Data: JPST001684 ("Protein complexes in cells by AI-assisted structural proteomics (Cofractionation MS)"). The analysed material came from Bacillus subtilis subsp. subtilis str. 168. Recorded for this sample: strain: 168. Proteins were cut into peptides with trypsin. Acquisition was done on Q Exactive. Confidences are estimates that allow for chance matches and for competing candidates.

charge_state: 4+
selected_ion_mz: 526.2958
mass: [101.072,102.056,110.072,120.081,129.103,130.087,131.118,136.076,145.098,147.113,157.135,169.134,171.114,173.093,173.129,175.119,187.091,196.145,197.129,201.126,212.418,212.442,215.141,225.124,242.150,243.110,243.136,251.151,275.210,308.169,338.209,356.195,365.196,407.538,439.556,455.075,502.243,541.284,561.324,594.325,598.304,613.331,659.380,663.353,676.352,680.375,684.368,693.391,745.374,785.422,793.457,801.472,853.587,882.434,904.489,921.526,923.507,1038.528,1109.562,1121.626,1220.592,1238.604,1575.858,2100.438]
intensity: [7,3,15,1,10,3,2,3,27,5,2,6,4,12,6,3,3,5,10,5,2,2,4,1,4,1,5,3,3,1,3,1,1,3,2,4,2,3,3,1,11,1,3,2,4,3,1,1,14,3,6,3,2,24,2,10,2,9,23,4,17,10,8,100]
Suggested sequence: TALQNKEPVTVQIQNYKK - very likely
Mods: none | Molecular formula: C93H156N26O29 | Theoretical neutral mass: 2101.1532 Da | Mass error: +0.4 ppm | Explained intensity: 24% | Backbone bonds with an ion: 8 of 17 | Taxon: Bacillus subtilis | Precursor neutral mass: 2101.154 Da | Residues the ladder does not order: T1-A2, L3-E7, P8-V9, T10-V11, Q14-Y16
Labelled peaks: 147.113 y1+; 275.210 y2+; 680.375 y5+; 793.457 y6+; 921.526 y7+; 1121.626 y9+; 561.324 y9++; 659.380 y11++; 173.093 b2+; 785.422 b7+; 129.103 y1-H2O+; 130.087 y1-NH3+; 663.353 y5-NH3+; 904.489 y7-NH3+; 145.098 a2+; 101.072 Q immonium; 102.056 E immonium; 136.076 Y immonium